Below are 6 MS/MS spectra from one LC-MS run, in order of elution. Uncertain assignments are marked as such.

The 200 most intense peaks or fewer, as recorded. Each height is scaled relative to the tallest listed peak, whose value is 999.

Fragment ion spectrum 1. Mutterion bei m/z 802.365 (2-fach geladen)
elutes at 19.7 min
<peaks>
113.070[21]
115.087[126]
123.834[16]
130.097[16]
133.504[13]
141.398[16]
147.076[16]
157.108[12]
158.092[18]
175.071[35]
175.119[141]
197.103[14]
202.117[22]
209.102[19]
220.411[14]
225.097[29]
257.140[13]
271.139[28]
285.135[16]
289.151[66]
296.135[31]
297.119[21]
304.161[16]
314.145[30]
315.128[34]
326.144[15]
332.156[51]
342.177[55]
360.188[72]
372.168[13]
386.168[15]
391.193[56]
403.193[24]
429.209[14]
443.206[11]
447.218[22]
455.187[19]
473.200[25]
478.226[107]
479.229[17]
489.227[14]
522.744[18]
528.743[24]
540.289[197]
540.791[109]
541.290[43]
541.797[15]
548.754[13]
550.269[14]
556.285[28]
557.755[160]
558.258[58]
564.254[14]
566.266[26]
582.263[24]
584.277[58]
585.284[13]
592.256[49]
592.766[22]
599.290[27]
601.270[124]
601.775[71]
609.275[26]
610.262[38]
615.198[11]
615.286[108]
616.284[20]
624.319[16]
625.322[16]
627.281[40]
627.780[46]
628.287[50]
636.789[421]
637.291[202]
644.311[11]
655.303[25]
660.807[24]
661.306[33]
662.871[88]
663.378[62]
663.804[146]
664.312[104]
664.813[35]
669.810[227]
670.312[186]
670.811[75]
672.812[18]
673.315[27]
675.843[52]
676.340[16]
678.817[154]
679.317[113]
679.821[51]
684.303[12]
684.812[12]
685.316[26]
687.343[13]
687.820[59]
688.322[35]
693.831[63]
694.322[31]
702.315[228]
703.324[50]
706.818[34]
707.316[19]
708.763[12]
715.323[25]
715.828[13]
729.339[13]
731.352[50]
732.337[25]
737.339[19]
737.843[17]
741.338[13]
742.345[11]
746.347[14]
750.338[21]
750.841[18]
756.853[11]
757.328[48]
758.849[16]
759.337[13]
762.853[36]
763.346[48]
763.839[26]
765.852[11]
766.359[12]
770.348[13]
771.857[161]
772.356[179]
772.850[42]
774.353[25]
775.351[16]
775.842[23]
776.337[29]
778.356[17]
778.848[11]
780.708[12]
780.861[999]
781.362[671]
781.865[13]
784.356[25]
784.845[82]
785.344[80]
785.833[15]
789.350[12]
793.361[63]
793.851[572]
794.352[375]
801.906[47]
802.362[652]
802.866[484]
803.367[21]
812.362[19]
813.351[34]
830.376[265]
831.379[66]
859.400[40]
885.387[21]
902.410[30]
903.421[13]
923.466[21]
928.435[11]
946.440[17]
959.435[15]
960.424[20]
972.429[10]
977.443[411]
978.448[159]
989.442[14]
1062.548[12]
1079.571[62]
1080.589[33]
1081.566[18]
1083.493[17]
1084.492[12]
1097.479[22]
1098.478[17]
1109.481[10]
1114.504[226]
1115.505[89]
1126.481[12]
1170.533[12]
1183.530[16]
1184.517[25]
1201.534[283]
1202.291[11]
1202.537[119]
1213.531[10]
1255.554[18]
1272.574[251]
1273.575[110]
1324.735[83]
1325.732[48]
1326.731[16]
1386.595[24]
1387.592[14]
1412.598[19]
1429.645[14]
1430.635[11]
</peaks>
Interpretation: SSR(cit)ASHFQSHSSER (prob. 90%)
Fragment assignments:
y1	175.12
y2	304.16
y3	391.19
y4	478.23
y5	615.29
y6	702.32
y7	830.38
y8	977.44
y8^2	489.23
y9	1114.50
y9^2	557.76
y10	1201.53
y10^2	601.27
y11	1272.57
y11^2	636.79
y12	1429.65
y13^2	758.85
b2	175.07
b3	332.16
b4	403.19
b6	627.28
b7	774.35
b8	902.41
b9	989.44
b11	1213.53
y1-H2O	157.11
y1-NH3	158.09
y6-H2O	684.30
y7-H2O	812.36
y7-NH3	813.35
y8-H2O	959.44
y8-NH3	960.42
y9-NH3	1097.48
y9-H2O^2	548.75
y10-H2O	1183.53
y10-NH3	1184.52
y11-NH3	1255.55
y11-H2O^2	627.78
y12-NH3^2	706.82
y13-NH3^2	750.34
b3-H2O	314.15
b3-NH3	315.13
b4-NH3	386.17
b5-NH3	473.20
b6-H2O	609.28
b6-NH3	610.26
b7-NH3	757.33
b8-NH3	885.39
b10-NH3	1109.48
a2	147.08
a6	599.29
parent-H2O^2	793.36
parent-NH3^2	793.85
parent^2	802.36
int(SH-CO)	197.10
int(SH)	225.10
int(HF-CO)	257.14
int(HF)	285.14
int(ASH)	296.14
int(SHF)	372.17
int(ASHF)	443.21
y4 isotope	479.23
y9^2 isotope	558.26
y10^2 isotope	601.78
y5 isotope	616.28
y11-H2O^2 isotope	628.29
y11^2 isotope	637.29
y6 isotope	703.32
y12-NH3^2 isotope	707.32
y13-NH3^2 isotope	750.84
b7 isotope	775.35
parent-NH3^2 isotope	794.35
parent^2 isotope	802.87
parent^2 2nd isotope	803.37
y7 isotope	831.38
b8 isotope	903.42
y8 isotope	978.45
y9-NH3 isotope	1098.48
y9 isotope	1115.51
y10 isotope	1202.54
y11 isotope	1273.58

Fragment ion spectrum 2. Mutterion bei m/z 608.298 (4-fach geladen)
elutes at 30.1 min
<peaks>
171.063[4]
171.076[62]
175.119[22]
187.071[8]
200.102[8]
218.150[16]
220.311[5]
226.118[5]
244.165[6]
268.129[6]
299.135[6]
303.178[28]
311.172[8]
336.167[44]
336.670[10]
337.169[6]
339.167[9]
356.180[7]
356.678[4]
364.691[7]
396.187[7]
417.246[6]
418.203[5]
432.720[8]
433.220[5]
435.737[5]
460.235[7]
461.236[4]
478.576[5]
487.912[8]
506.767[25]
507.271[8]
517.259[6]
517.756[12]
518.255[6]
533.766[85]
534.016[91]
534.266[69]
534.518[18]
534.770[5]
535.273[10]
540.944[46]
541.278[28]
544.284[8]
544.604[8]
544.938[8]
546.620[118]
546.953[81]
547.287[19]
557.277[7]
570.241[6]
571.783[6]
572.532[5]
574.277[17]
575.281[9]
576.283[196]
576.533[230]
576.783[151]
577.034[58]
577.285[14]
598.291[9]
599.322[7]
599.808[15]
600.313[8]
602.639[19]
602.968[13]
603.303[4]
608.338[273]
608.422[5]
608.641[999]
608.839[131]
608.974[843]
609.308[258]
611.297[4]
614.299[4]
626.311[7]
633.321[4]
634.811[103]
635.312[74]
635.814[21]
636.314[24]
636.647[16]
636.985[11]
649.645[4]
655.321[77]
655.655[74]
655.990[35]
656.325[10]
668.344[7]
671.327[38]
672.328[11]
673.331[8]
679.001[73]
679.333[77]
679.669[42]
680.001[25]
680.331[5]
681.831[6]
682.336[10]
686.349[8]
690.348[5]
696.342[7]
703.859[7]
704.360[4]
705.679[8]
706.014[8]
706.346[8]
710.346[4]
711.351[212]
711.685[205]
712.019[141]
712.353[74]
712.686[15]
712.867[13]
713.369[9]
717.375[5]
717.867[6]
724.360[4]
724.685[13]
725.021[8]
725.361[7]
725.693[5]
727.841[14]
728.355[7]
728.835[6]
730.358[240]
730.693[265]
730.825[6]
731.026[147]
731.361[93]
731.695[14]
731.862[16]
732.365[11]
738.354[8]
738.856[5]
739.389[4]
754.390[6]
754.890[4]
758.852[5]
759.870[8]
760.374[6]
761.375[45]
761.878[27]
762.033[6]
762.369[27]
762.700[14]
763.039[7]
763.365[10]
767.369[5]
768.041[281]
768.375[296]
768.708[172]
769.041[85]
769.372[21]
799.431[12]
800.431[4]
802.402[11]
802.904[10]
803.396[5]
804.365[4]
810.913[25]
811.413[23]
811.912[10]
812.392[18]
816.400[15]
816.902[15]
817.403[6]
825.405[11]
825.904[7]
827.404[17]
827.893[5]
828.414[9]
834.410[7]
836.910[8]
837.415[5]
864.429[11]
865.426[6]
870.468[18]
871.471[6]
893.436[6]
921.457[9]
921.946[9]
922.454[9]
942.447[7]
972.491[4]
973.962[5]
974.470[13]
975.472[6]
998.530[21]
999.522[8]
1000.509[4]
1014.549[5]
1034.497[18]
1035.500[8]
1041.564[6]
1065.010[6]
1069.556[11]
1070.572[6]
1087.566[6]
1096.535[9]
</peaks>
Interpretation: GAP(ox)GPAGPRGAAGEP(ox)GRDGVPGGPGMR (prob. 60%)
Fragment assignments:
y1	175.12
y4	460.24
y5	517.26
y6	574.28
y7	671.33
y7^2	336.17
y10	942.45
y13^2	634.81
y15^2	727.84
y21^3	655.32
y22^3	679.00
y23^3	711.35
y24^3	730.36
y25^3	768.04
y25^4	576.28
b4	299.14
b5	396.19
b24^2	1034.50
y21-NH3^2	973.96
int(P(ox)G)	171.08
int(GE)	187.07
int(GAA)	200.10
int(GPA)	226.12
int(P(ox)GP)	268.13
int(GVPG)	311.17
int(AP(ox)GP)	339.17
int(P(ox)GRDGV)	598.29
y7^2 isotope	336.67
y7^2 2nd isotope	337.17
y4 isotope	461.24
y6 isotope	575.28
y25^4 isotope	576.53
y25^4 2nd isotope	576.78
y25^4 3rd isotope	577.03
y13^2 isotope	635.31
y13^2 2nd isotope	635.81
y13^2 3rd isotope	636.31
y21^3 isotope	655.66
y21^3 2nd isotope	655.99
y21^3 3rd isotope	656.33
y7 isotope	672.33
y7 2nd isotope	673.33
y22^3 isotope	679.33
y22^3 2nd isotope	679.67
y22^3 3rd isotope	680.00
y23^3 isotope	711.69
y23^3 2nd isotope	712.02
y23^3 3rd isotope	712.35
y24^3 isotope	730.69
y24^3 2nd isotope	731.03
y24^3 3rd isotope	731.36
y25^3 isotope	768.38
y25^3 2nd isotope	768.71
y25^3 3rd isotope	769.04

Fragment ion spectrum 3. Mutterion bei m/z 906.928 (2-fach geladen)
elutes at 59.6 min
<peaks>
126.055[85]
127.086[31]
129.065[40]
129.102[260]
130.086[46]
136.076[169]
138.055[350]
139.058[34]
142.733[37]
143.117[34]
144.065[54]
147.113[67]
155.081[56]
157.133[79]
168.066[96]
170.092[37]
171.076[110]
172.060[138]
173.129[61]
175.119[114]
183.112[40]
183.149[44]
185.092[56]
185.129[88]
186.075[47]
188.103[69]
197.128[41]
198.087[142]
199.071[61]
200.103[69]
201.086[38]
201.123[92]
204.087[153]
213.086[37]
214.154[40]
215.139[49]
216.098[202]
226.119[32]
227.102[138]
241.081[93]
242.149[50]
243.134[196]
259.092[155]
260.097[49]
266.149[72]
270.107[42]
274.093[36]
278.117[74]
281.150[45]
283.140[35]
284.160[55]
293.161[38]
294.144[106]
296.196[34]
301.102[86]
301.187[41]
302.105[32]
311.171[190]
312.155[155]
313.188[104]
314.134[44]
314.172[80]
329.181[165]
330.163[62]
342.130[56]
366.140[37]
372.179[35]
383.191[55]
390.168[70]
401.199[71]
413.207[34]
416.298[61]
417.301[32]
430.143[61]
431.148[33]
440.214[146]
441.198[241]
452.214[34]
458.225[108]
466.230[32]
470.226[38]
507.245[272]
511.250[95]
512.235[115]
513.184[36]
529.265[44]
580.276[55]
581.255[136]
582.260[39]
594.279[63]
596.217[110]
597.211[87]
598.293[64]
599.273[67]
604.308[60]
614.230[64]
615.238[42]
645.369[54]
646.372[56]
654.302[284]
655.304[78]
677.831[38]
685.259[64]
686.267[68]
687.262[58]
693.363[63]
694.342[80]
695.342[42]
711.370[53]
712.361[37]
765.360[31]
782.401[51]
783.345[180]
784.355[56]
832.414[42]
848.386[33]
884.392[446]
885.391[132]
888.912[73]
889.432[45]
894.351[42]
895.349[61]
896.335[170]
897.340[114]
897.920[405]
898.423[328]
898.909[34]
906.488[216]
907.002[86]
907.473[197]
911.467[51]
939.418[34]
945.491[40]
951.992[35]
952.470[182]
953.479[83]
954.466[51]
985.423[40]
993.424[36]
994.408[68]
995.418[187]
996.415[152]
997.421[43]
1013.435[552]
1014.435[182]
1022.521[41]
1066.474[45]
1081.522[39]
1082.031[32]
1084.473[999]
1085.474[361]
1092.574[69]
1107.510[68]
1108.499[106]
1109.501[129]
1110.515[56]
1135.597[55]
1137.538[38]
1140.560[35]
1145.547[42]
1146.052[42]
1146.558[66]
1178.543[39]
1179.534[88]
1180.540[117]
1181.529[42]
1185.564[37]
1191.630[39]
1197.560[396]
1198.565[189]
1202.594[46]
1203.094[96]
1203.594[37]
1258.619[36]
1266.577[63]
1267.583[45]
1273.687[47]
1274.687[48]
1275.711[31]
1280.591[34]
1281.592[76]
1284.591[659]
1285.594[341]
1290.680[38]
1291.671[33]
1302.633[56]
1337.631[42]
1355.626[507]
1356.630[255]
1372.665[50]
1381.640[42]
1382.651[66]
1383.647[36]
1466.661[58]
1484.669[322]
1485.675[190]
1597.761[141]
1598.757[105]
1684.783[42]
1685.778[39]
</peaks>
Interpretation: QSLEASLAETEGRYC(cam)V (prob. 99%)
Fragment assignments:
y2	278.12
y5	654.30
y6	783.35
y7	884.39
y8	1013.44
y9	1084.47
y10	1197.56
y11	1284.59
y12	1355.63
y13	1484.67
y14	1597.76
y15	1684.78
b2	216.10
b3	329.18
b4	458.23
b5	529.27
b13	1372.67
b15^2	848.39
y8-H2O	995.42
y10-NH3	1180.54
y11-H2O	1266.58
y13-H2O	1466.66
b2-H2O	198.09
b2-NH3	199.07
b3-H2O	311.17
b3-NH3	312.16
b4-H2O	440.21
b4-NH3	441.20
b5-H2O	511.25
b5-NH3	512.24
b7-H2O	711.37
b8-H2O	782.40
b13-H2O^2	677.83
a2	188.10
a3	301.19
parent-H2O^2	897.92
int(LA-CO)	157.13
int(SL-CO)	173.13
int(SL-H2O)	183.11
int(LA)	185.13
int(EA)	201.09
int(SL)	201.12
int(LE-CO)	215.14
int(LE)	243.13
int(LEA)	314.17
int(SLE)	330.16
Imm-Y	136.08
y5 isotope	655.30
y6 isotope	784.36
y7 isotope	885.39
parent-H2O^2 isotope	898.42
y8-H2O isotope	996.42
y8-H2O 2nd isotope	997.42
y8 isotope	1014.44
y9 isotope	1085.47
y10 isotope	1198.57
y11-H2O isotope	1267.58
y11 isotope	1285.59
y12 isotope	1356.63
y13 isotope	1485.68
y14 isotope	1598.76
y15 isotope	1685.78

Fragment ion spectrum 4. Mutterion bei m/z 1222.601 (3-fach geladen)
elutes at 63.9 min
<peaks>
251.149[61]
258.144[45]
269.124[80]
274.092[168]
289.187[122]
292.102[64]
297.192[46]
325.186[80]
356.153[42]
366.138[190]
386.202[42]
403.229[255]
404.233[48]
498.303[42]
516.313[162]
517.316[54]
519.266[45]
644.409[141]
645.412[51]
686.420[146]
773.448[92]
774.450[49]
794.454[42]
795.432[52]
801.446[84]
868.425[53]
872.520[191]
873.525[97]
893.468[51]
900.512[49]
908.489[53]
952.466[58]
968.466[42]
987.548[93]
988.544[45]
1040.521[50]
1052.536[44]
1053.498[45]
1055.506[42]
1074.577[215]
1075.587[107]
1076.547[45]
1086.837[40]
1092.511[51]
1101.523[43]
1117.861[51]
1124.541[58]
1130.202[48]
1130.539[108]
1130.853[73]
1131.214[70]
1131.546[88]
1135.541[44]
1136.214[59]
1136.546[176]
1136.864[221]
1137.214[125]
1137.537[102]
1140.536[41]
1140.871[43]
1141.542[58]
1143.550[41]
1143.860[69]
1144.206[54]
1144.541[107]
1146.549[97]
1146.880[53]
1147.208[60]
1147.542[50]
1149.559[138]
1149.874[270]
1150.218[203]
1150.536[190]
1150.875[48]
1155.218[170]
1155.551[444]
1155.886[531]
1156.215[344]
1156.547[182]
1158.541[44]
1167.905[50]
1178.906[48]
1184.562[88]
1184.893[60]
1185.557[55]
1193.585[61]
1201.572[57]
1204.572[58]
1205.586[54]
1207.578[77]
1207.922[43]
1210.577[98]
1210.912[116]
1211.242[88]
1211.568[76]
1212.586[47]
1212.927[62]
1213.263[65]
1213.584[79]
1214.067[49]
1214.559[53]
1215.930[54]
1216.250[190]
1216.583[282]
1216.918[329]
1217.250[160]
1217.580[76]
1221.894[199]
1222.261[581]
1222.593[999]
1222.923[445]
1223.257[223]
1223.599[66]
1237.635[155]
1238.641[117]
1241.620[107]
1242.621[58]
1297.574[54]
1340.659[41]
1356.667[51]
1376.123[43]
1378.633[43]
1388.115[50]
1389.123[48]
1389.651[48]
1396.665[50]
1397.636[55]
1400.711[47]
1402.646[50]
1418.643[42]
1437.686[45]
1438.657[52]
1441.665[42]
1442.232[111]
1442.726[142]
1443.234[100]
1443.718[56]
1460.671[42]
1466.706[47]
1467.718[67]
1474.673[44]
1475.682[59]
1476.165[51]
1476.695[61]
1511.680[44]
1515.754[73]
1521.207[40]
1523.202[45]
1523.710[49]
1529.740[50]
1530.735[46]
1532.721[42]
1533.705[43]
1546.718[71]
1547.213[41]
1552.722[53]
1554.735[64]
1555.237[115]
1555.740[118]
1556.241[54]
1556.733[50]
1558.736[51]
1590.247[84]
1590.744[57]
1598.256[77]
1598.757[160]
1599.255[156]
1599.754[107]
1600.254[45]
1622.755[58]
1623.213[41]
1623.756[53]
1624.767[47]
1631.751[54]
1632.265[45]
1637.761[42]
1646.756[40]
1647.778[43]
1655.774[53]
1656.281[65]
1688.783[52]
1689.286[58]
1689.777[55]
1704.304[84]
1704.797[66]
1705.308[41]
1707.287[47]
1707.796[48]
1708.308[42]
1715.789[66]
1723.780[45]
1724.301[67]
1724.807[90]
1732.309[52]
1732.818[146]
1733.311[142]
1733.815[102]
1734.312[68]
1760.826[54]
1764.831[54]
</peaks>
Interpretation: SLGPNSCSANGPGLYLIHGPNLYCYSDVEKLNAAK (prob. 90%)
Fragment assignments:
y3	289.19
y4	403.23
y5	516.31
y6	644.41
y7	773.45
y8	872.52
y9	987.55
y10	1074.58
y11	1237.64
y12	1340.66
y33^3	1155.89
y34^3	1193.59
b3	258.14
b15	1418.64
b20^2	968.47
b27^2	1397.64
b29^2	1511.68
y4-NH3	386.20
b18-NH3	1764.83
b28-NH3^2	1438.66
parent^3	1222.59
int(GPN)	269.12
int(PNL)	325.19
int(GPNS)	356.15
y4 isotope	404.23
y5 isotope	517.32
y6 isotope	645.41
y7 isotope	774.45
y8 isotope	873.53
y9 isotope	988.54
y10 isotope	1075.59
y33^3 isotope	1156.22
y33^3 2nd isotope	1156.55
parent^3 isotope	1222.92
parent^3 2nd isotope	1223.26
parent^3 3rd isotope	1223.60
y11 isotope	1238.64

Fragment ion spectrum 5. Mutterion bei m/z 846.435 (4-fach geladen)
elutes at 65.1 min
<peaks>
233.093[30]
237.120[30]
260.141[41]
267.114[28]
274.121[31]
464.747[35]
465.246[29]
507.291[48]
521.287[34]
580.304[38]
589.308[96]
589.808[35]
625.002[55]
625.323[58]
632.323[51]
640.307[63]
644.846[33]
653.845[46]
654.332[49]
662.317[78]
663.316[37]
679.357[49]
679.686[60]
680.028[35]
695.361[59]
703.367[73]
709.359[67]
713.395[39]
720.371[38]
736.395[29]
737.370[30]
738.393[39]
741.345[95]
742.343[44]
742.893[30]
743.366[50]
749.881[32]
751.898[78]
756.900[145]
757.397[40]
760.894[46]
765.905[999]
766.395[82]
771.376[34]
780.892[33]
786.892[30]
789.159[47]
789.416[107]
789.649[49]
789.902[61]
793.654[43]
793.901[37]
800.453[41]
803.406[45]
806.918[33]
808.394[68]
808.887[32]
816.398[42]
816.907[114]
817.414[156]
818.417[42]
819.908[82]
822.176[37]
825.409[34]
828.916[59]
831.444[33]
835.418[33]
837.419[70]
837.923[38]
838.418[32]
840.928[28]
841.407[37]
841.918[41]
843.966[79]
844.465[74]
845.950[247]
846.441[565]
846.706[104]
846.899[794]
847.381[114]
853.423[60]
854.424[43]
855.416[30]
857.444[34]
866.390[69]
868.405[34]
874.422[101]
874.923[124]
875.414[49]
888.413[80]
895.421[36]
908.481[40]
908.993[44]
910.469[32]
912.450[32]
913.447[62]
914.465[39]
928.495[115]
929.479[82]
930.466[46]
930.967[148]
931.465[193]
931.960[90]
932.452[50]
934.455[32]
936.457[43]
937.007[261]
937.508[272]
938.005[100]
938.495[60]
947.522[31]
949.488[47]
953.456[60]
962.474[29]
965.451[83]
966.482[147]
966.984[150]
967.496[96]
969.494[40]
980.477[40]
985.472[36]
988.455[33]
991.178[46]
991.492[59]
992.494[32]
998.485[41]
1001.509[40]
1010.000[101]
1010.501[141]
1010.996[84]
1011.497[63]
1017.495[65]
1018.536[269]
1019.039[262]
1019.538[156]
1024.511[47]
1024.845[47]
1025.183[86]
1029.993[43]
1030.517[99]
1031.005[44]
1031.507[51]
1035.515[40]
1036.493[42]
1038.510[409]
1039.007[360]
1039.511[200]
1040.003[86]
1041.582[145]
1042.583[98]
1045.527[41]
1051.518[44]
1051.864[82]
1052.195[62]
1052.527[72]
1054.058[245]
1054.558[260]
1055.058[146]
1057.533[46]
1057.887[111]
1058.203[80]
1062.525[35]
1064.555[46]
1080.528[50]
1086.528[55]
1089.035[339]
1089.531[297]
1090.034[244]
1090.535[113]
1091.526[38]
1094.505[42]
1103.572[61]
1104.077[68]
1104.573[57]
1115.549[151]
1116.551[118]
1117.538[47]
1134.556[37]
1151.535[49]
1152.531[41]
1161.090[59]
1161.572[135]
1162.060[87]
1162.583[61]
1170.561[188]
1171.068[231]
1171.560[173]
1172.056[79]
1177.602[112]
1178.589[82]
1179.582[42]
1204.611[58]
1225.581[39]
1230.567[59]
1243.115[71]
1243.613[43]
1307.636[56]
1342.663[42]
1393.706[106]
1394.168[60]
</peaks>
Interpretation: KMKPLDGSALYTGSALDFVRN(deam)NLFTSSAGYR isolated at M+2 (prob. 70%); KMKPLDGSALYTGSALDFVRNN(deam)LFTSSAGYR isolated at M+2 (prob. 20%)
Fragment assignments (top candidate):
y6	640.31
y7	741.35
y8	888.41
y9	1001.51
y10	1115.55
y11	1230.57
y13^2	743.37
y14^2	816.91
y15^2	874.42
y16^2	930.97
y17^2	966.48
y18^2	1010.00
y19^2	1038.51
y20^2	1089.04
y21^2	1170.56
y28^3	998.49
b2	260.14
b6	713.40
b8	857.44
b9	928.50
b9^2	464.75
b10	1041.58
b10^2	521.29
b15^2	760.89
b25^3	914.47
y14-NH3^2	808.39
y19-NH3^2	1029.99
y20-NH3^2	1080.53
y21-H2O^2	1161.57
b9-H2O	910.47
b12-NH3^2	644.85
b15-H2O^2	751.90
b9^2 isotope	465.25
y7 isotope	742.34
y14^2 isotope	817.41
y15^2 isotope	874.92
y16^2 isotope	931.47
y16^2 2nd isotope	931.96
y17^2 isotope	966.98
y18^2 isotope	1010.50
y18^2 2nd isotope	1011.00
y18^2 3rd isotope	1011.50
y19^2 isotope	1039.01
y19^2 2nd isotope	1039.51
b10 isotope	1042.58
y20^2 isotope	1089.53
y20^2 2nd isotope	1090.03
y20^2 3rd isotope	1090.54
y10 isotope	1116.55
y21^2 isotope	1171.07
y21^2 2nd isotope	1171.56
y21^2 3rd isotope	1172.06

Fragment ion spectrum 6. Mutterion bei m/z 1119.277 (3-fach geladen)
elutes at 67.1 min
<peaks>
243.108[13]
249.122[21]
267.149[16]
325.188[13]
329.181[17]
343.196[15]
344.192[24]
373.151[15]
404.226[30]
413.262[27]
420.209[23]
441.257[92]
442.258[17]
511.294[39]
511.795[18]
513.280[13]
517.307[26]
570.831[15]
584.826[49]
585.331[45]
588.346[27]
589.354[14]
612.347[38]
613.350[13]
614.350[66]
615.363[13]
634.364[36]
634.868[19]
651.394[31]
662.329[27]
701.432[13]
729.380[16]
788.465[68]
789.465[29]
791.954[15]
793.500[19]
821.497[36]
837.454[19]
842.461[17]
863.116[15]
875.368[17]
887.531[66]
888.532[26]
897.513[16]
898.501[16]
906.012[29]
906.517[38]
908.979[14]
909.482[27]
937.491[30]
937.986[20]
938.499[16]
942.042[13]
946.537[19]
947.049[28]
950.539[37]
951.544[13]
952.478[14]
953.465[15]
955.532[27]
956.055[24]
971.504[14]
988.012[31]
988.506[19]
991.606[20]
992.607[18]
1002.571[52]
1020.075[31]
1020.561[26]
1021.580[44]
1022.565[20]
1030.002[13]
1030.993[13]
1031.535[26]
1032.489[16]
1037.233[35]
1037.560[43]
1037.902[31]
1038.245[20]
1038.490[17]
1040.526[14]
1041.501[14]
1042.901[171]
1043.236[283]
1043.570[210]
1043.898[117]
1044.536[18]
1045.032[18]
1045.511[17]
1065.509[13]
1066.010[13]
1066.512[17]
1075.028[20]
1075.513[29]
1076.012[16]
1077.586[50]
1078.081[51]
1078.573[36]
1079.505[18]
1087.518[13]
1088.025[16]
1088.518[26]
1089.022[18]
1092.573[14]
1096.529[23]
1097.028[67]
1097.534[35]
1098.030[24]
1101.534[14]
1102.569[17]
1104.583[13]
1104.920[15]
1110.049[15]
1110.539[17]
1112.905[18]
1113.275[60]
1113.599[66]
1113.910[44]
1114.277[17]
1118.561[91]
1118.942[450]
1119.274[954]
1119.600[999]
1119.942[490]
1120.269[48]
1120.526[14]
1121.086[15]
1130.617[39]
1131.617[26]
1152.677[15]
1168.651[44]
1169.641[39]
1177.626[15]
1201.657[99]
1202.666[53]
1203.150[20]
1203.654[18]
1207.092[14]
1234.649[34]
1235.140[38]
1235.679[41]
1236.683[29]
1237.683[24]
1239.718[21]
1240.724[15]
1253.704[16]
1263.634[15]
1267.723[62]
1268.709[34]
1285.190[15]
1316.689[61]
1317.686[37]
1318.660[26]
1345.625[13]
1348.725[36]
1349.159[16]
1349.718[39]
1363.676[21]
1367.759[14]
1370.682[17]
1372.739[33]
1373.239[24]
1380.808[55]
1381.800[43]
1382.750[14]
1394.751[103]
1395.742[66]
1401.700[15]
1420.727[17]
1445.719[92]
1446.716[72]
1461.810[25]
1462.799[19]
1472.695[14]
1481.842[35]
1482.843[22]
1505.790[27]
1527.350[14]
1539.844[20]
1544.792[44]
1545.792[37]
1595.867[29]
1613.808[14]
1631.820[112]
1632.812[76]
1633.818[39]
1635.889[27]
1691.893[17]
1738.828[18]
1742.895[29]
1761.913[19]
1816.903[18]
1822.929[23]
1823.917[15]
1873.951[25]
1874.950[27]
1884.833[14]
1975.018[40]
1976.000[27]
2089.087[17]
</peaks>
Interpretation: LDQRVPQIAFVITGGKSVEDAQDVSLALTQR isolated at M+1 (prob. 99%)
Fragment assignments:
y3	404.23
y4	517.31
y5	588.35
y6	701.43
y7	788.47
y8	887.53
y9	1002.57
y10	1130.62
y11	1201.66
y12	1316.69
y13	1445.72
y14	1544.79
y15	1631.82
y17^2	908.98
y18	1873.95
y18^2	937.49
y19	1975.02
y19^2	988.01
y20^2	1044.54
y23^2	1203.15
y29^3	1042.90
b4	513.28
b5	612.35
b7	837.45
b8	950.54
b9	1021.58
b9^2	511.29
b10	1168.65
b10^2	584.83
b11	1267.72
b11^2	634.36
b12	1380.81
b13	1481.84
b15	1595.87
b17^2	906.01
b18^2	955.53
b19^2	1020.08
b20^2	1077.59
b23^2	1234.65
y15-H2O	1613.81
y16-NH3	1742.90
b17-NH3^2	897.51
b18-H2O^2	946.54
b18-NH3^2	947.05
b21-NH3^2	1104.58
a3	329.18
a11	1239.72
parent-NH3^3	1113.28
parent^3	1118.94
int(VPQ)	325.19
int(LTQ)	343.20
int(TGGK)	344.19
b9^2 isotope	511.80
b10^2 isotope	585.33
y5 isotope	589.35
b5 isotope	613.35
b11^2 isotope	634.87
y7 isotope	789.47
y8 isotope	888.53
b17^2 isotope	906.52
y17^2 isotope	909.48
y18^2 isotope	937.99
b8 isotope	951.54
y19^2 isotope	988.51
y29^3 isotope	1043.24
y29^3 2nd isotope	1043.57
y29^3 3rd isotope	1043.90
y20^2 isotope	1045.03
b20^2 isotope	1078.08
b20^2 2nd isotope	1078.57
parent^3 isotope	1119.27
parent^3 2nd isotope	1119.60
parent^3 3rd isotope	1119.94
y10 isotope	1131.62
y11 isotope	1202.67
y23^2 isotope	1203.65
b23^2 isotope	1235.14
a11 isotope	1240.72
y12 isotope	1317.69
b12 isotope	1381.80
y13 isotope	1446.72
b13 isotope	1482.84
y14 isotope	1545.79
y15 isotope	1632.81
y15 2nd isotope	1633.82
y18 isotope	1874.95

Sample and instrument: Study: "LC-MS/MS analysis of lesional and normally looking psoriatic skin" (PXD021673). Organism(s): Homo sapiens. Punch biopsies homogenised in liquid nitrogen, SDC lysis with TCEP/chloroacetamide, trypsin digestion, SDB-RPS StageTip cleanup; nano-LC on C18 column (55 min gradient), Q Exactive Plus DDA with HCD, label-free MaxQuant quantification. Protein digestion was performed with trypsin. Fragment ions were generated by HCD.